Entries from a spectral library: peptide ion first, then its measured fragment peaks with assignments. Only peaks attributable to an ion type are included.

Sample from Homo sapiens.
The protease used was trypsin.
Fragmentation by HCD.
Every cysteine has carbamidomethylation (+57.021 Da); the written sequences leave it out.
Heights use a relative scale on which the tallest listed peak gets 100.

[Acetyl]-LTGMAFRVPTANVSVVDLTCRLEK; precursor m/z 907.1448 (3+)
(128.1068, 62) "a1"
(130.0855, 5) "y1-NH3"
(147.1124, 17) "y1"
(159.1130, 4) "VS-CO internal"
(187.1079, 11) "VS internal"
(214.1186, 6) "NV internal"
(229.1550, 30) "a2"
(239.1391, 12) "b2-H2O"
(257.1496, 34) "b2"
(296.1612, 18) "b3-H2O"
(314.1716, 30) "b3"
(384.1861, 9) "PTAN internal"
(445.2127, 13) "b4"
(460.2510, 17) "y7(2+)"
(516.2474, 13) "b5"
(517.7676, 11) "y8(2+)"
(558.7964, 13) "b10(2+)"
(567.3014, 22) "y9(2+)"
(585.3062, 9) "b11-H2O(2+)"
(594.3163, 8) "b11(2+)"
(594.8149, 8) "b11(2+)+i"
(616.8378, 16) "y10(2+)"
(651.3364, 45) "b12(2+)"
(660.3537, 19) "y11(2+)"
(700.8642, 19) "b13(2+)"
(705.3710, 14) "y5"
(735.3768, 17) "b14-H2O(2+)"
(735.8799, 26) "b14-NH3(2+)"
(744.3860, 17) "b14(2+)"
(785.4210, 5) "b15-NH3(2+)"
(806.4125, 36) "y6"
(901.1460, 13) "prec-H2O(3+)"
(901.4771, 29) "y16(2+)"
(918.4850, 41) "b8"
(919.4966, 42) "y7"
(1034.5282, 83) "y8"
(1102.5862, 10) "y19(2+)"
(1116.5743, 21) "b10"
(1133.5972, 100) "y9"
(1138.1254, 7) "y20(2+)"
(1138.6296, 17) "y20(2+)+i"
(1187.6235, 22) "b11"
(1203.6250, 9) "y21(2+)"
(1223.1575, 6) "y22-H2O(2+)"
(1223.6302, 7) "y22-NH3(2+)"
(1232.1431, 45) "y22(2+)"
(1232.6499, 75) "y10"
(1274.1597, 7) "y23-NH3(2+)"
(1282.6566, 18) "y23(2+)"
(1287.1683, 14) "b23(2+)"
(1287.6722, 25) "b23(2+)+i"
(1301.6606, 56) "b12"
(1319.6974, 74) "y11"
(1400.7489, 13) "b13"
(1418.7721, 8) "y12"
(1469.7352, 8) "b14-H2O"
(1487.7646, 18) "b14"
(1586.8342, 7) "b15"
(1587.8257, 8) "b15+i"
(1800.9155, 10) "b17"
ID confidence: 99%

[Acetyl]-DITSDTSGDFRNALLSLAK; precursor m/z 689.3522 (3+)
(120.0810, 6) "immonium F"
(129.1023, 6) "y1-H2O"
(130.0500, 10) "a1"
(147.1133, 10) "y1"
(218.1500, 12) "y2"
(243.1338, 100) "a2"
(271.1295, 17) "b2"
(331.2352, 6) "y3"
(372.1787, 6) "b3"
(418.2645, 4) "y4"
(531.3535, 3) "y5"
(566.8494, 6) "y10(2+)"
(652.8762, 5) "y12(2+)"
(696.3829, 4) "y13(2+)"
(696.8812, 6) "y13(2+)+i"
(746.9031, 14) "y14(2+)"
(804.4178, 15) "y15(2+)"
(839.4401, 6) "y16-NH3(2+)"
(847.9413, 40) "y16(2+)"
(889.4684, 8) "y17-H2O(2+)"
(898.4633, 97) "y17(2+)"
ID confidence: 99%